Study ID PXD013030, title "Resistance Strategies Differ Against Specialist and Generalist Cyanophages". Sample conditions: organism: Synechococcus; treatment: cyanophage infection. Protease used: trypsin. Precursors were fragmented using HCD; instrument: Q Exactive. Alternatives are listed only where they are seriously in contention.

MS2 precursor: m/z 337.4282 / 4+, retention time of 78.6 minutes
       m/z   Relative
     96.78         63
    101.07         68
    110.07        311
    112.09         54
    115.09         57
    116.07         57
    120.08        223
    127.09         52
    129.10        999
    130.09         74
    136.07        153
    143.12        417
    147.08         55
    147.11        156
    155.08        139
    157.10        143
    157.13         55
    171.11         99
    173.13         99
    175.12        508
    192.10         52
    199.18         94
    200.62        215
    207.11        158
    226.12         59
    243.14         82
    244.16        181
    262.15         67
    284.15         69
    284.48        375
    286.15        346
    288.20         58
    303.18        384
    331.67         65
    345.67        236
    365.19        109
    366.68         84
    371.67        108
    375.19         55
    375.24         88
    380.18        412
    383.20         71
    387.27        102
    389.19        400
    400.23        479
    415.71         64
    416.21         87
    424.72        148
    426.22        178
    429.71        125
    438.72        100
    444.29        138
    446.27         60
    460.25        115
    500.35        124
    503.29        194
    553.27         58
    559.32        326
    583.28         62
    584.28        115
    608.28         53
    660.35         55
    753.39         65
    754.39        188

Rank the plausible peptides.
KNYFHSVAPQR (high)

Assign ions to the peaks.
* 175.12 = y1
* 400.23 = y3
* 143.12 = internal-VA-CO
* 380.18 = b6-H2O++
* 389.19 = b6++
* 303.18 = y2
* 286.15 = y2-NH3
* 110.07 = imm(H)
* 345.67 = b5++
* 120.08 = imm(F)
* 200.62 = y3++
* 136.07 = imm(Y)
* 429.71 = b7-H2O++
* 438.72 = b7++
* 171.11 = internal-VA
* 243.14 = b2
* 383.20 = y3-NH3
* 101.07 = imm(Q)
* 226.12 = b2-NH3
* 553.27 = b4
* 112.09 = imm(R-NH3)
* 192.10 = y3-NH3++